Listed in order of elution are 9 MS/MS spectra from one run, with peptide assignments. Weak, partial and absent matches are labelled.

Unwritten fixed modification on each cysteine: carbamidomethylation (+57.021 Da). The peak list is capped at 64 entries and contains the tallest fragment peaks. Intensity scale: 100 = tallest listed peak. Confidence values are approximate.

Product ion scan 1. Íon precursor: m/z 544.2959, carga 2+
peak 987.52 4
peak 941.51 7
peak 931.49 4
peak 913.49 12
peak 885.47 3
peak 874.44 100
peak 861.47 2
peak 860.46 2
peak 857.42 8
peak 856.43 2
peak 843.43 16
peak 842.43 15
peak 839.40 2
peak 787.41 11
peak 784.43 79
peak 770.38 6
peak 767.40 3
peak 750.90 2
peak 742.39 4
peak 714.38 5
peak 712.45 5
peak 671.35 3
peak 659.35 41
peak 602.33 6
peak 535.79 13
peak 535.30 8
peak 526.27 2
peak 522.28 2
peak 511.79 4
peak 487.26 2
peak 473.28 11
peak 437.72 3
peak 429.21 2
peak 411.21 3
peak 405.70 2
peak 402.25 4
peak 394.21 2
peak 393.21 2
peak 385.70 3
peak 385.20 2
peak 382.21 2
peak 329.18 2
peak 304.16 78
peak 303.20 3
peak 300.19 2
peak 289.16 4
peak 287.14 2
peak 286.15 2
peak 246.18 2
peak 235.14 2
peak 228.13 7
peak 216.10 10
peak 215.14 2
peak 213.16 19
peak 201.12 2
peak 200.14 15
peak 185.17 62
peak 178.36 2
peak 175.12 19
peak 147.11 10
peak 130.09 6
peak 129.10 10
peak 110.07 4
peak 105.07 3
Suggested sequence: VISQGEALNR as its M+1 isotope
Match probability: 0.90
Elemental formula: C45H79N15O16; Monoisotopic mass: 1085.5829 Da; Bonds covered: 8 of 9; Order taken from the database: G5-E6
Annotation: 175.12: y1, 289.16: y2, 402.25: y3, 473.28: y4, 659.35: y6, 787.41: y7, 394.21: y7^2, 874.44: y8, 437.72: y8^2, 987.52: y9, 213.16: b2, 300.19: b3, 770.38: y7-NH3, 385.20: y7-H2O^2, 856.43: y8-H2O, 429.21: y8-NH3^2, 185.17: a2, 200.14: LN-CO internal, 201.12: IS internal, 216.10: SQ internal, 228.13: LN internal, 329.18: ISQ internal, 385.70: y7-H2O^2+i

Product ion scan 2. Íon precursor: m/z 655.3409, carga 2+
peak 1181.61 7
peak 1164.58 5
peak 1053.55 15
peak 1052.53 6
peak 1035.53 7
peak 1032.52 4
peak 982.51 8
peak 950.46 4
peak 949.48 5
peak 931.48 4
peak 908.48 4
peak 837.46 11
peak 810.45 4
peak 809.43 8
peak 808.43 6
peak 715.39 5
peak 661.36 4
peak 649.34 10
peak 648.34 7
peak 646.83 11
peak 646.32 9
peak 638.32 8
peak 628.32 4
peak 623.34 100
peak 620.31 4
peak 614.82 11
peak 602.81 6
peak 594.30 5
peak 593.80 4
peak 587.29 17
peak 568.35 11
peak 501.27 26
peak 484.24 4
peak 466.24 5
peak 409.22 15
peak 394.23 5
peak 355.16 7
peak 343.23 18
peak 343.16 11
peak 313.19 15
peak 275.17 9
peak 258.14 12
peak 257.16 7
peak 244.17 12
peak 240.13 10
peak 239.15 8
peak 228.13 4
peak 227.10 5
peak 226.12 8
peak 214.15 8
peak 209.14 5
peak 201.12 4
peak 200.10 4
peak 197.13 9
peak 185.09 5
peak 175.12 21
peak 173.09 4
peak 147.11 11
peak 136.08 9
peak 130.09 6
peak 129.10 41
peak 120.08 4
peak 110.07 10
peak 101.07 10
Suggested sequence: KQAGYIFPEQK as its M+1 isotope
Match probability: 0.65
Alternative assignments: KQ[Deamidated]AGYIFPEQK (confidence 0.20)
Either deamidation, or the instrument picked a heavier isotope.
Annotation under the best match: 147.11: y1, 275.17: y2, 501.27: y4, 648.34: y5, 1052.53: y9, 257.16: b2, 661.36: b6, 808.43: b7, 129.10: y1-H2O, 130.09: y1-NH3, 258.14: y2-NH3, 484.24: y4-NH3, 239.15: b2-H2O, 240.13: b2-NH3, 355.16: PEQ internal, 101.07: imm. Q, 120.08: imm. F, 136.08: imm. Y, 649.34: y5+i, 809.43: b7+i

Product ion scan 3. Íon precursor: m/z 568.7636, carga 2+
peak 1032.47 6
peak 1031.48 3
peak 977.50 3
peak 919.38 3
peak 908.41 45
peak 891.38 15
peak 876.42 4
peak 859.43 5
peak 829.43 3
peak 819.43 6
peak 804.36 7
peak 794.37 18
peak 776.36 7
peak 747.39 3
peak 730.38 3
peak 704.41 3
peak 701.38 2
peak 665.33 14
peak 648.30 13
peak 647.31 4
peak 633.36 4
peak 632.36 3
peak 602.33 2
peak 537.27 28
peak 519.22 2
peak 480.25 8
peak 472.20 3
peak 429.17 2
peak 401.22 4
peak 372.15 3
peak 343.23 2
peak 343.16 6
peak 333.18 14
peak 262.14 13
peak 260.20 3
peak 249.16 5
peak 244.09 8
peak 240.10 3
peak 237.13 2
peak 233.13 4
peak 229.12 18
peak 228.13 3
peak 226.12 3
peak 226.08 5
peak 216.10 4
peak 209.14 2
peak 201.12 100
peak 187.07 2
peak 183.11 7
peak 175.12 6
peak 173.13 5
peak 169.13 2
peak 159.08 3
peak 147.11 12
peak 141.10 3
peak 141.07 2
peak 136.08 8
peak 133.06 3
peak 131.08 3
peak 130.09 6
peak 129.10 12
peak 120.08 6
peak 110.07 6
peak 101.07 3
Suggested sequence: DLNEQGFADK
Match probability: 0.99
Elemental formula: C48H73N13O19; Monoisotopic mass: 1135.5146 Da; Precursor error: -1.7 ppm; Bonds covered: 8 of 9; Termini: one end was not made by the enzyme; Order taken from the database: D1-L2
Annotation: 147.11: y1, 262.14: y2, 333.18: y3, 480.25: y4, 537.27: y5, 665.33: y6, 794.37: y7, 908.41: y8, 229.12: b2, 343.16: b3, 472.20: b4, 804.36: b7, 129.10: y1-H2O, 130.09: y1-NH3, 647.31: y6-H2O, 648.30: y6-NH3, 776.36: y7-H2O, 891.38: y8-NH3, 201.12: a2, 159.08: AD-CO internal, 187.07: AD internal, 216.10: NE-CO internal, 226.08: NE-H2O internal, 228.13: LN internal, 244.09: NE internal, 372.15: NEQ internal, 429.17: NEQG internal, 101.07: imm. Q, 120.08: imm. F

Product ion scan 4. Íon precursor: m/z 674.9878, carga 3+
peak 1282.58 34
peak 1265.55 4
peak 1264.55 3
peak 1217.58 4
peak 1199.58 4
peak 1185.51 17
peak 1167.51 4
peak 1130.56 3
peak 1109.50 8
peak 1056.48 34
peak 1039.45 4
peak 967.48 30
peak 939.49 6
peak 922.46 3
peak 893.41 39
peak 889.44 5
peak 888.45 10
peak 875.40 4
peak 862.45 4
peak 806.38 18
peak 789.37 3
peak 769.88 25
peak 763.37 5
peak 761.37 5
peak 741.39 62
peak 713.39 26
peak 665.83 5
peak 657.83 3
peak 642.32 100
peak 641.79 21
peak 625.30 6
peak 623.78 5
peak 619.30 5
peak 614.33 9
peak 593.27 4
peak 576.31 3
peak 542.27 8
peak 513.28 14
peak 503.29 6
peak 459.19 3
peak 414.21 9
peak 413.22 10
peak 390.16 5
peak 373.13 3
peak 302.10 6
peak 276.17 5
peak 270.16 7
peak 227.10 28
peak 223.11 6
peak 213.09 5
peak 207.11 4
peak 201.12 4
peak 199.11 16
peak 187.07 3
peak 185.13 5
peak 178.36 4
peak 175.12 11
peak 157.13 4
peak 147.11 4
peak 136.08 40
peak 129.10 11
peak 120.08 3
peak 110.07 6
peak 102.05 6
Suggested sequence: RGEAVEVPEYSYTEHTR
Match probability: 0.99
Elemental formula: C87H131N25O31; Monoisotopic mass: 2021.9443 Da; Precursor error: -1.3 ppm; Bonds covered: 12 of 16; Termini: one end was not made by the enzyme; Order taken from the database: R1-A4, Y12-T13
Annotation: 175.12: y1, 276.17: y2, 413.22: y3, 207.11: y3^2, 542.27: y4, 806.38: y6, 893.41: y7, 1056.48: y8, 1185.51: y9, 593.27: y9^2, 1282.58: y10, 641.79: y10^2, 414.21: b4, 513.28: b5, 642.32: b6, 741.39: b7, 967.48: b9, 1130.56: b10, 1217.58: b11, 875.40: y7-H2O, 1039.45: y8-NH3, 1167.51: y9-H2O, 1264.55: y10-H2O, 1265.55: y10-NH3, 625.30: b6-NH3, 1199.58: b11-H2O, 713.39: a7, 939.49: a9, 187.07: GE internal, 199.11: PE-CO internal, 227.10: PE internal, 390.16: PEY internal, 102.05: imm. E, 110.07: imm. H, 136.08: imm. Y

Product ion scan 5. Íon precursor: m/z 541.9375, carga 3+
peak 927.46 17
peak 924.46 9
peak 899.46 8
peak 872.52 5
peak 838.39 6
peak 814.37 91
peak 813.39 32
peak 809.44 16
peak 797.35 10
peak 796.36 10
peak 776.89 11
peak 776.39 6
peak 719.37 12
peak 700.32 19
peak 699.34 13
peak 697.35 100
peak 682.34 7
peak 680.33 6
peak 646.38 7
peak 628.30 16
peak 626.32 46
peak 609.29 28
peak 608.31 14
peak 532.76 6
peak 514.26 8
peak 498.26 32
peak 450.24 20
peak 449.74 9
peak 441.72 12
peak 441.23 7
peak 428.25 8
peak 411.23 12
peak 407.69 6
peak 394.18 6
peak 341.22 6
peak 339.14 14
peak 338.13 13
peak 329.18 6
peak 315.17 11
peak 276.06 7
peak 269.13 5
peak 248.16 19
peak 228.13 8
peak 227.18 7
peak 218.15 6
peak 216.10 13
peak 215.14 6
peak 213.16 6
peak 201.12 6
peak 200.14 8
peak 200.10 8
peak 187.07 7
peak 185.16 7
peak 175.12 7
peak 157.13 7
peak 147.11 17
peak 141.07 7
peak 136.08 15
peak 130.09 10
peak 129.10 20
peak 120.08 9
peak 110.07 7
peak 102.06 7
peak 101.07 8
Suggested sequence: AN[Deamidated]ERIDNIAQSYTK
Match probability: 0.98
Elemental formula: C68H110N20O26; Monoisotopic mass: 1622.7900 Da; Precursor error: +0.4 ppm; Bonds covered: 10 of 13; Order taken from the database: E3-D6
Annotation: 147.11: y1, 248.16: y2, 411.23: y3, 498.26: y4, 626.32: y5, 697.35: y6, 719.37: y12^2, 776.89: y13^2, 187.07: b2, 700.32: b6, 814.37: b7, 407.69: b7^2, 927.46: b8, 129.10: y1-H2O, 130.09: y1-NH3, 608.31: y5-H2O, 609.29: y5-NH3, 680.33: y6-NH3, 796.36: b7-H2O, 797.35: b7-NH3, 899.46: a8, 200.10: AQ internal, 200.14: NI-CO internal, 216.10: QS internal, 228.13: NI internal, 101.07: imm. Q, 102.06: imm. E, 136.08: imm. Y

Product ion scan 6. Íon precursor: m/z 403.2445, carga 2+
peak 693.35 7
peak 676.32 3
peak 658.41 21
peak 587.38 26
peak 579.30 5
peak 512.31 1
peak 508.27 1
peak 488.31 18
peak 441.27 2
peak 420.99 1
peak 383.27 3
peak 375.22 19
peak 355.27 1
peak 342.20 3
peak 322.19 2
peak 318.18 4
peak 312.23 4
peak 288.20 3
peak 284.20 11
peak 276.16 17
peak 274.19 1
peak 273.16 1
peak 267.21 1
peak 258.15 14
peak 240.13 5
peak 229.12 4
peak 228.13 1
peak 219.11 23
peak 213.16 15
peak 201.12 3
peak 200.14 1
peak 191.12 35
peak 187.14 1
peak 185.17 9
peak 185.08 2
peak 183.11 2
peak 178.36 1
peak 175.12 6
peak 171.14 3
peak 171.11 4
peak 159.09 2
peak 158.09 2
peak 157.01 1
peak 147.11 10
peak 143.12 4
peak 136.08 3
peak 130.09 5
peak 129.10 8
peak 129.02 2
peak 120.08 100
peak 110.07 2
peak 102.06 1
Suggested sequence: FAVLVEK
Match probability: 0.99
Elemental formula: C39H64N8O10; Monoisotopic mass: 804.4745 Da; Precursor error: -0.1 ppm; Bonds covered: 6 of 6; Termini: one end was not made by the enzyme; Order taken from the database: none
Annotation: 147.11: y1, 276.16: y2, 375.22: y3, 488.31: y4, 587.38: y5, 658.41: y6, 219.11: b2, 318.18: b3, 129.10: y1-H2O, 130.09: y1-NH3, 258.15: y2-H2O, 191.12: a2, 143.12: AV-CO internal, 171.11: AV internal, 185.17: VL-CO internal, 201.12: VE-CO internal, 213.16: VL internal, 229.12: VE internal, 284.20: AVL internal, 312.23: VLV internal, 342.20: LVE internal, 383.27: AVLV internal, 441.27: VLVE internal, 102.06: imm. E, 120.08: imm. F

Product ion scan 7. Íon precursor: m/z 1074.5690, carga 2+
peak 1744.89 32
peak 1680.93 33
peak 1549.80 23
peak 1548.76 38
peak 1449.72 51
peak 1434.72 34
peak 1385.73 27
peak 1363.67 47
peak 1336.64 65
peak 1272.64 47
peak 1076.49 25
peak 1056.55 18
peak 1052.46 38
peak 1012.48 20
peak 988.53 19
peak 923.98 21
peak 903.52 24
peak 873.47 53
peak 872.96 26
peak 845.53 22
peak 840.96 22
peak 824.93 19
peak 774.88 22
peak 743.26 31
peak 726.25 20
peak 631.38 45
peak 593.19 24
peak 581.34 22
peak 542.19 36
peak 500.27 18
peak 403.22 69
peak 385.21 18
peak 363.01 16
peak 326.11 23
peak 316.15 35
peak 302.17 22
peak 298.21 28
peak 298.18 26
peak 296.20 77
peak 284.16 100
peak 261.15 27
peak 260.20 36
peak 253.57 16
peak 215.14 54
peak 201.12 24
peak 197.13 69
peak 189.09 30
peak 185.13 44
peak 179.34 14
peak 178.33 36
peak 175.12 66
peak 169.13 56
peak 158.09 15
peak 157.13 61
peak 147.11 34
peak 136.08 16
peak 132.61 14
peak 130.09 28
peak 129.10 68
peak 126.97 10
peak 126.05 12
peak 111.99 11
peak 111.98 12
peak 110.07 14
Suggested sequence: STLTPVVISNM[Oxidation]DEIKELNK as its M+1 isotope
Match probability: 0.99
Elemental formula: C92H159N23O33S; Monoisotopic mass: 2146.1191 Da; Bonds covered: 10 of 18; Order taken from the database: S1-T2, S9-M11, D12-I14, K15-L17
Annotation: 147.11: y1, 261.15: y2, 631.38: y5, 988.53: y8, 1336.64: y11, 1449.72: y12, 1744.89: y15, 872.96: y15^2, 189.09: b2, 302.17: b3, 403.22: b4, 500.27: b5, 129.10: y1-H2O, 130.09: y1-NH3, 1272.64: y11-CH4SO, 1385.73: y12-CH4SO, 840.96: y15-CH4SO^2, 284.16: b3-H2O, 385.21: b4-H2O, 296.20: PVV internal, 298.18: TPV internal, 873.47: y15^2+i

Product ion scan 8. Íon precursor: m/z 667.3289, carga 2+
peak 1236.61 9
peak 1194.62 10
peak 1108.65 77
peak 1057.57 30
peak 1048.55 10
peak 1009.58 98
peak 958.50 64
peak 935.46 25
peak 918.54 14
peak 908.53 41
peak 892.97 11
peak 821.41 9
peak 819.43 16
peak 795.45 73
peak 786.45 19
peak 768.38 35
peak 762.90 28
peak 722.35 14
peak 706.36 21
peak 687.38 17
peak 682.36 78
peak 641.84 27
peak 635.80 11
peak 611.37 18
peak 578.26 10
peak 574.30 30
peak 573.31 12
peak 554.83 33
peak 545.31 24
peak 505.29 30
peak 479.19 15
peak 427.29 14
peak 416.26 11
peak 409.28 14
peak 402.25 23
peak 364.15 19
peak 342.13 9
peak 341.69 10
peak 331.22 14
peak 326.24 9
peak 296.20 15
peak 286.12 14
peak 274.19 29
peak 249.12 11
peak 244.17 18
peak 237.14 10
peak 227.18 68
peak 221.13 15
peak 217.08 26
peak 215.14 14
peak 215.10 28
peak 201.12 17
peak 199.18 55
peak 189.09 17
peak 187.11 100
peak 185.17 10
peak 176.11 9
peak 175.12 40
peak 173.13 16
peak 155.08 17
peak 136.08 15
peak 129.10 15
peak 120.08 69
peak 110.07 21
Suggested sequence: PGMINVDFADVR
Match probability: 0.90
Elemental formula: C58H92N16O18S; Monoisotopic mass: 1332.6496 Da; Precursor error: -4.8 ppm; Bonds covered: 8 of 11; Order taken from the database: D7-D10
Annotation: 175.12: y1, 274.19: y2, 722.35: y6, 821.41: y7, 935.46: y8, 1048.55: y9, 1236.61: y11, 155.08: b2, 286.12: b3, 120.08: imm. F

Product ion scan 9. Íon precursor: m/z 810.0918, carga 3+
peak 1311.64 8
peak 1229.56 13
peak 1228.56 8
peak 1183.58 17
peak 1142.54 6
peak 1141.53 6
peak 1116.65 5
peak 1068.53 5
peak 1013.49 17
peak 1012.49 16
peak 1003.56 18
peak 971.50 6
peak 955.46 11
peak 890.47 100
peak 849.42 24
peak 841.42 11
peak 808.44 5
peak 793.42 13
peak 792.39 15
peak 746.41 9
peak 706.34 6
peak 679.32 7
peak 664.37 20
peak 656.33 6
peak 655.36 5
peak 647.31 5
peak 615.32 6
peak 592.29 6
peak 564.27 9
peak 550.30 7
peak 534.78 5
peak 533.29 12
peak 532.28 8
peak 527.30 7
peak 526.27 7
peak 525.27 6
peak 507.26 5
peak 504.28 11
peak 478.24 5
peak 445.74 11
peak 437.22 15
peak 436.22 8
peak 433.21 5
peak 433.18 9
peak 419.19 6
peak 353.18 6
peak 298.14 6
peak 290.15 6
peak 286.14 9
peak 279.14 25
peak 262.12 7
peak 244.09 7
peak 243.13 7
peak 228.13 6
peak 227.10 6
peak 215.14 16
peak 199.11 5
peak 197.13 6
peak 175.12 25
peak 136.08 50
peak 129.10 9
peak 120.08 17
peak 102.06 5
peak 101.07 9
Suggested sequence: QRIEQGENLDQLLPEAFATVR as its M+1 isotope
Match probability: 0.99
Elemental formula: C105H171N31O35; Monoisotopic mass: 2426.2554 Da; Bonds covered: 12 of 20; Order taken from the database: Q1-E4, G6-E7, A16-V20
Annotation: 175.12: y1, 664.37: y6, 793.42: y7, 890.47: y8, 445.74: y8^2, 1003.56: y9, 1116.65: y10, 527.30: b4, 655.36: b5, 841.42: b7, 955.46: b8, 478.24: b8^2, 1068.53: b9, 534.78: b9^2, 1183.58: b10, 592.29: b10^2, 1311.64: b11, 656.33: b11^2, 526.27: b9-NH3^2, 647.31: b11-H2O^2, 101.07: a1, 199.11: PE-CO internal, 215.14: IE-CO internal, 227.10: PE internal, 228.13: NL internal, 243.13: IE internal, 244.09: EN internal, 298.14: PEA internal, 419.19: EAFA internal, 102.06: imm. E, 120.08: imm. F

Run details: Sample: Vibrio cholerae O1 biovar El Tor str. N16961. Experimental condition: strain: N16961; material: membrane fraction; fraction: gel band 10. The peptides come from proteins digested with trypsin. Note that the instrument was Orbitrap Fusion Lumos.